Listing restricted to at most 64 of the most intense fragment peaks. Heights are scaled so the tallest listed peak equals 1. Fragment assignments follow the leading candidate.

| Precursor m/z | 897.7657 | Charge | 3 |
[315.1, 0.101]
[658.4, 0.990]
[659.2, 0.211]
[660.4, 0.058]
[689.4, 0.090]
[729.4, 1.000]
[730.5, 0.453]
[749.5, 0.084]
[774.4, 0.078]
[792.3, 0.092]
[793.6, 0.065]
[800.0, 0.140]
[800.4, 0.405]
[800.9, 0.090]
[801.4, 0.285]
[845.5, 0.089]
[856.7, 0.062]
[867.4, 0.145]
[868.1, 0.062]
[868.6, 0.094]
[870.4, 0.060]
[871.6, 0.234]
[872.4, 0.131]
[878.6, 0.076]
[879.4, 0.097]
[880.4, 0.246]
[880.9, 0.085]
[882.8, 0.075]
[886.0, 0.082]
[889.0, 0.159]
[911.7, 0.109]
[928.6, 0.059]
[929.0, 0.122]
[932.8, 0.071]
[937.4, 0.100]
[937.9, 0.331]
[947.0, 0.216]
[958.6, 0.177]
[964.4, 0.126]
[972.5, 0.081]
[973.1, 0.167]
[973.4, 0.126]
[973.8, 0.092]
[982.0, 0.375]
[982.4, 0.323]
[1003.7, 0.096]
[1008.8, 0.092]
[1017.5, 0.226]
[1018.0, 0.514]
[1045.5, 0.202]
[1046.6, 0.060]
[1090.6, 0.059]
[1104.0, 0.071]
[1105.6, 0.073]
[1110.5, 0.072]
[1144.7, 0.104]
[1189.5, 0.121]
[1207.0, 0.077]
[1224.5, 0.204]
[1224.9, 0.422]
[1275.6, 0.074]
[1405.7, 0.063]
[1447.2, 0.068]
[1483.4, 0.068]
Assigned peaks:
ion	m/z
y6	658.4
y7	729.4
y8	800.4
y9	871.6
y10	958.6
y11	1045.5
y12	1144.7
y19²⁺	845.5
y20²⁺	880.9
b15	1405.7
b17²⁺	774.4
b19²⁺	867.4
b22²⁺	982.0
b23²⁺	1018.0
b26²⁺	1189.5
b27²⁺	1224.9
b21-H2O²⁺	937.4
b22-H2O²⁺	973.1
y6 M+1	659.2
y7 M+1	730.5
y9 M+1	872.4
y11 M+1	1046.6
Potential peptides:
1) DEKLPSSSSASASSAAAVSSAAAP(+15.99)TEAPK [very low, 25%]
2) DEKLPSSSSASASSAAAVSSAAAPTEAP(+15.99)K [very low, 10%]
Localization is not certain.

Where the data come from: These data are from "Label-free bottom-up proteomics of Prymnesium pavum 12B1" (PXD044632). The sample material stems from Prymnesium parvum. Sample conditions: strain: 12B1; material: lyophilized cell pellet; extract: tryptic peptides (urea/SDS lysate). The enzyme used for digestion was trypsin. Instrument: Orbitrap Fusion (fragmentation by CID). Fragments were measured at unit resolution, so match them within 0.5 m/z.